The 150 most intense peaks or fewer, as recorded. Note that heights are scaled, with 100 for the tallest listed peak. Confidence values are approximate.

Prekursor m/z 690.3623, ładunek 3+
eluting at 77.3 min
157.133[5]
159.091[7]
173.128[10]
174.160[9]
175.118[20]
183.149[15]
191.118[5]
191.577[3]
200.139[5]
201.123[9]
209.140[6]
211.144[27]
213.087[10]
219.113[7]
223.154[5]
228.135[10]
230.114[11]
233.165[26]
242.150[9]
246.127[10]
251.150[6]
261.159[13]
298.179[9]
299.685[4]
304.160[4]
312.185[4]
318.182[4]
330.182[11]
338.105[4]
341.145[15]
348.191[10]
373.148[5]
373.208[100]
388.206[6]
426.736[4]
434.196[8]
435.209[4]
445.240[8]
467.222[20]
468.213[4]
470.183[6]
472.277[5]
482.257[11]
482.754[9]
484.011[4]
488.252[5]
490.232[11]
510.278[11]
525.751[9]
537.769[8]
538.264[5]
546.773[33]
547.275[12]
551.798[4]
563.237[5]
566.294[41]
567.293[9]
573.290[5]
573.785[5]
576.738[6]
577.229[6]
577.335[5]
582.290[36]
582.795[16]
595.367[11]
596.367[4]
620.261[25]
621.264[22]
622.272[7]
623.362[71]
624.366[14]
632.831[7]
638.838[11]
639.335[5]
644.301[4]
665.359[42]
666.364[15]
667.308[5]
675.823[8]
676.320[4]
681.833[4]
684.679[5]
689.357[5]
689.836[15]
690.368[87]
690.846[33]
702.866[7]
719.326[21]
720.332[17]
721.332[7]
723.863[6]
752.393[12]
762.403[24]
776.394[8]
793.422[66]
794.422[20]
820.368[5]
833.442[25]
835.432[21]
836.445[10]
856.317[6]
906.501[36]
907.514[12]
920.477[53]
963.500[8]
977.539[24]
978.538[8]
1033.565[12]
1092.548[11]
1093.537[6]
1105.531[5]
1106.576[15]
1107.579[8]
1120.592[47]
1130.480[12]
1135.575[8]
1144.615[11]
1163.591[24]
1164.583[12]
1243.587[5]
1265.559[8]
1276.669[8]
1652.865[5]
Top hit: RPGQALPDQEALQVVYER, 0.99
PTMs: none
Matched intensity: 47%
Cleavages seen: 12 of 17
Assignments:
b6 623.362
y6 793.422
y5 665.359
y4 566.294
y7 906.501
b11++ 582.290
b10++ 546.773
int(LP) 211.144
y8 977.539
b11 1163.591
b8 835.432
y6 isotope 794.422
y3 467.222
y1 175.118
b11++ isotope 582.795
y9 1106.576
int(LP-CO) 183.149
int(PDQ) 341.145
y5 isotope 666.364
b6 isotope 624.366
b10++ isotope 547.275
b14++ 752.393
b9++ 482.257
b5 510.278
b12++ 638.838
a6 595.367
b10 1092.548
int(PD) 213.087
int(QV) 228.135
y4 isotope 567.293
int(LQ) 242.150
y7-NH3++ 445.240
b12 1276.669
y6-NH3 776.394
b9 963.500
y8 isotope 978.538
b10-H2O++ 537.769
y9 isotope 1107.579
b13++ 702.866
y12++ 723.863
y6-H2O++ 388.206
b11-NH3++ 573.785
prec-NH3+++ 684.679
b12++ isotope 639.335
int(QV-CO) 200.139
b10-NH3++ 538.264
b11-H2O++ 573.290
b6++ 312.185
a6 isotope 596.367
y2 304.160
Apparently also in the isolation window: FLSLSAGQTTLSR, charge 2, m/z 690.87; its peaks: b2 261.159, b3 348.191, y8 833.442, y9 920.477, y10 1033.565, y11 1120.592

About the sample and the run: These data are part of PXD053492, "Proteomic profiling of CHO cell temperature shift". Taxonomy: Cricetulus griseus. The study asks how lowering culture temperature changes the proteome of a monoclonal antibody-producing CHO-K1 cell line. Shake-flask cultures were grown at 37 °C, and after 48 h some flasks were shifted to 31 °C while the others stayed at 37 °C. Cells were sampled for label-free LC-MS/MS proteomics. Experimental condition: strain: CHO-K1 (monoclonal antibody producing); material: cells; medium: SFM-II; treatment: 37 °C (no shift). The enzyme used for digestion was trypsin. How were the spectra acquired? On Orbitrap Eclipse, using HCD.